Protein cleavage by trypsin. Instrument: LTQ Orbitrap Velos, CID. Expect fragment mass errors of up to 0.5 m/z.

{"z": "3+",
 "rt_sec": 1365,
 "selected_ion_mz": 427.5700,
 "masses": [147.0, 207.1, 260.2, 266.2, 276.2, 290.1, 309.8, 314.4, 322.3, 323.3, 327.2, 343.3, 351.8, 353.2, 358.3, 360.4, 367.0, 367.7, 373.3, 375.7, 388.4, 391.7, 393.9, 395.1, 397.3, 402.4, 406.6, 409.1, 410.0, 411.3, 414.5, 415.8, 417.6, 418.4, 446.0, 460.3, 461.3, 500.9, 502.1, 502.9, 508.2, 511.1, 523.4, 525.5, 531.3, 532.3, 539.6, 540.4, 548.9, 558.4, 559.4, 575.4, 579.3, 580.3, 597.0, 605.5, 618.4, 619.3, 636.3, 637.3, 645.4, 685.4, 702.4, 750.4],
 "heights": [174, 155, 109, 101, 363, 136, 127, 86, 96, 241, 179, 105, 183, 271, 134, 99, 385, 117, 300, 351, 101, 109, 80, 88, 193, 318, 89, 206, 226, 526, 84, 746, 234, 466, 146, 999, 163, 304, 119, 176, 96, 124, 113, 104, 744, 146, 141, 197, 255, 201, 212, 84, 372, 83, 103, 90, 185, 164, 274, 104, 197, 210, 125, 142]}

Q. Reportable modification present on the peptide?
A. Nope.

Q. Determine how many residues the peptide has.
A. 13 amino acid residues.

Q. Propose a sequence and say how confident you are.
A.
1) AIHEGAGNASLIK: 99%

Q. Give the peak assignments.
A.
y2 260.2
b6^2 290.1
b3 322.3
y6^2 323.3
y7^2 351.8
y3 373.3
b8^2 375.7
b9^2 411.3
y9^2 415.8
y4 460.3
y4 13C 461.3
b5 508.2
y5 531.3
y5 13C 532.3
y11^2 548.9
b6 579.3
b6 13C 580.3
y12^2 605.5
b7 636.3
b7 13C 637.3
y6 645.4
y7 702.4
b8 750.4

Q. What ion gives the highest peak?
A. The peak at m/z 460.3 is y4: the last 4 residues (SLIK), charge 1+.

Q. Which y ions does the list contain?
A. y2, y3, y4, y5, y6, y7, y9, y11 and y12.